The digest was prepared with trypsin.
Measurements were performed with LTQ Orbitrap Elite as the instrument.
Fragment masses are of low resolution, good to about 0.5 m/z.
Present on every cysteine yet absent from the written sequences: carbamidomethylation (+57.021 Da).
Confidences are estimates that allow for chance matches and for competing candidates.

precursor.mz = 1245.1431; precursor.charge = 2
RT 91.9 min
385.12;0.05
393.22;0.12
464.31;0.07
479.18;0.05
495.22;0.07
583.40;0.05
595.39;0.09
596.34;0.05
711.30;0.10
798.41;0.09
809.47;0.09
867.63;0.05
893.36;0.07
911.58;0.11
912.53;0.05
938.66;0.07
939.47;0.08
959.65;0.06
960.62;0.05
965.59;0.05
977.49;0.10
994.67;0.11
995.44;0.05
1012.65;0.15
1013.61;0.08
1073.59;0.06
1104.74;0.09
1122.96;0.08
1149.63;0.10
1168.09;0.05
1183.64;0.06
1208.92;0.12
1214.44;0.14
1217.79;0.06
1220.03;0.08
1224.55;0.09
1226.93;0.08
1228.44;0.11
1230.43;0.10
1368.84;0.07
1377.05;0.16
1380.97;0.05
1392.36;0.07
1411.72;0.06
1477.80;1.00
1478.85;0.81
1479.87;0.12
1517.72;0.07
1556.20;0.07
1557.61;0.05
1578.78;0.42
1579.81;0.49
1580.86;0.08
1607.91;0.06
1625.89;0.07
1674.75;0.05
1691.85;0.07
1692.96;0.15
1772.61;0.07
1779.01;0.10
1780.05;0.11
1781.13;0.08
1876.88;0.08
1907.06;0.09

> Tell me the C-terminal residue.
The residue is arginine (R).

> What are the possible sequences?
VVQQQQSLTPEELAETLMAFAR
Confidence: very high, 99%

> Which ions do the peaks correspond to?
| m/z | ion |
|---|---|
| 393.22 | y3+ |
| 464.31 | y4+ |
| 583.40 | b5+ |
| 595.39 | y5+ |
| 711.30 | b6+ |
| 798.41 | b7+ |
| 809.47 | y7+ |
| 893.36 | b8-H2O+ |
| 911.58 | b8+ |
| 912.53 | b8+ M+1 |
| 938.66 | y8+ |
| 994.67 | b9-H2O+ |
| 1012.65 | b9+ |
| 1013.61 | b9+ M+1 |
| 1104.74 | y10-H2O+ |
| 1477.80 | y13+ |
| 1478.85 | y13+ M+1 |
| 1578.78 | y14+ |
| 1579.81 | y14+ M+1 |
| 1691.85 | y15+ |
| 1779.01 | y16+ |
| 1780.05 | y16+ M+1 |
| 1876.88 | b17-H2O+ |
| 1907.06 | y17+ |

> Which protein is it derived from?
RNA-editing substrate-binding complex 6 protein domain-containing protein (Tb10.6k15.0310, Q389X9), residues 713 to 734.

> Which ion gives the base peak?
At m/z 1477.80: y13+, corresponding to the last 13 residues (PEELAETLMAFAR), charge 1+.

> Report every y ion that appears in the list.
y3, y4, y5, y7, y8, y13, y14, y15, y16 and y17.

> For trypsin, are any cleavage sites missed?
Zero missed sites.